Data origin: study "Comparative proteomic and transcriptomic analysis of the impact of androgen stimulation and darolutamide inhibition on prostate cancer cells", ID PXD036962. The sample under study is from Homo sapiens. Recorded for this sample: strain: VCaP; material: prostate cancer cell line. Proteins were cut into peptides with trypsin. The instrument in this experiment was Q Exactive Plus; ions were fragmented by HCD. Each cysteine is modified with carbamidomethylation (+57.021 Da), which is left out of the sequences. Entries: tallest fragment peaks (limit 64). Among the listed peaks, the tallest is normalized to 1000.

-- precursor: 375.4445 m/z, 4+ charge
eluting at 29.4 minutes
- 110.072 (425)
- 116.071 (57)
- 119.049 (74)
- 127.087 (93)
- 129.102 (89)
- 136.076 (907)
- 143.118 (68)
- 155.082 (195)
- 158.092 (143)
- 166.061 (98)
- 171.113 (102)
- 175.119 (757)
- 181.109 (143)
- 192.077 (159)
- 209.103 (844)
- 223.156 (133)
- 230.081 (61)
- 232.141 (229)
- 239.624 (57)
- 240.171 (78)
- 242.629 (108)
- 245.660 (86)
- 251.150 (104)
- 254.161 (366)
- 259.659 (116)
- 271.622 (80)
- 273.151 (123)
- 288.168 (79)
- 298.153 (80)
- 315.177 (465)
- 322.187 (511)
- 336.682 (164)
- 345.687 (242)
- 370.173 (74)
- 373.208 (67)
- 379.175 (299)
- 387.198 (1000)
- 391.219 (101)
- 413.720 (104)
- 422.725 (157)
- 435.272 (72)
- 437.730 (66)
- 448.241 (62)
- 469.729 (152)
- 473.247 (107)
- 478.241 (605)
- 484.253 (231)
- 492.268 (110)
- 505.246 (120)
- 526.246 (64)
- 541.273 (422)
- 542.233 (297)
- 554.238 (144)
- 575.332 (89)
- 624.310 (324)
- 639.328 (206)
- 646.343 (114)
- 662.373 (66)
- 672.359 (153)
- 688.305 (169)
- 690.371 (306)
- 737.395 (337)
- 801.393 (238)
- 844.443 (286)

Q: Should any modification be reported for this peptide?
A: Yes. To report: oxidation on M11.

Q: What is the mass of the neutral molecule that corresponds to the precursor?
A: Computed: 1497.749 Da. Method: (m/z − 1.00728) × 4.

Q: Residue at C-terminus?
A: R = arginine.

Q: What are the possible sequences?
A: RPHTPTPGIYM[Oxidation]GR [99%]

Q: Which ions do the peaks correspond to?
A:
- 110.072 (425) [imm. H]
- 116.071 (57) [n/a]
- 119.049 (74) [n/a]
- 127.087 (93) [n/a]
- 129.102 (89) [n/a]
- 136.076 (907) [imm. Y]
- 143.118 (68) [n/a]
- 155.082 (195) [n/a]
- 158.092 (143) [y1-NH3]
- 166.061 (98) [n/a]
- 171.113 (102) [n/a]
- 175.119 (757) [y1]
- 181.109 (143) [n/a]
- 192.077 (159) [n/a]
- 209.103 (844) [n/a]
- 223.156 (133) [n/a]
- 230.081 (61) [n/a]
- 232.141 (229) [y2]
- 239.624 (57) [y4-CH4SO++]
- 240.171 (78) [n/a]
- 242.629 (108) [n/a]
- 245.660 (86) [n/a]
- 251.150 (104) [n/a]
- 254.161 (366) [b2]
- 259.659 (116) [n/a]
- 271.622 (80) [y4++]
- 273.151 (123) [n/a]
- 288.168 (79) [n/a]
- 298.153 (80) [n/a]
- 315.177 (465) [y3-CH4SO]
- 322.187 (511) [n/a]
- 336.682 (164) [b6-H2O++]
- 345.687 (242) [b6++]
- 370.173 (74) [n/a]
- 373.208 (67) [b3-H2O]
- 379.175 (299) [y3]
- 387.198 (1000) [n/a]
- 391.219 (101) [b3]
- 413.720 (104) [b8-H2O++]
- 422.725 (157) [b8++]
- 435.272 (72) [n/a]
- 437.730 (66) [n/a]
- 448.241 (62) [n/a]
- 469.729 (152) [n/a]
- 473.247 (107) [n/a]
- 478.241 (605) [y4-CH4SO]
- 484.253 (231) [n/a]
- 492.268 (110) [b4]
- 505.246 (120) [n/a]
- 526.246 (64) [n/a]
- 541.273 (422) [n/a]
- 542.233 (297) [y4]
- 554.238 (144) [n/a]
- 575.332 (89) [n/a]
- 624.310 (324) [n/a]
- 639.328 (206) [n/a]
- 646.343 (114) [n/a]
- 662.373 (66) [a6]
- 672.359 (153) [b6-H2O]
- 688.305 (169) [n/a]
- 690.371 (306) [b6]
- 737.395 (337) [n/a]
- 801.393 (238) [n/a]
- 844.443 (286) [b8]

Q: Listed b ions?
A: b2, b3, b4, b6 and b8.

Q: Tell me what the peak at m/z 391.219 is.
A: The identity of the m/z 391.219 peak is b3: the first 3 residues (RPH), charge 1+.

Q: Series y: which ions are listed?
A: y1, y2, y3 and y4.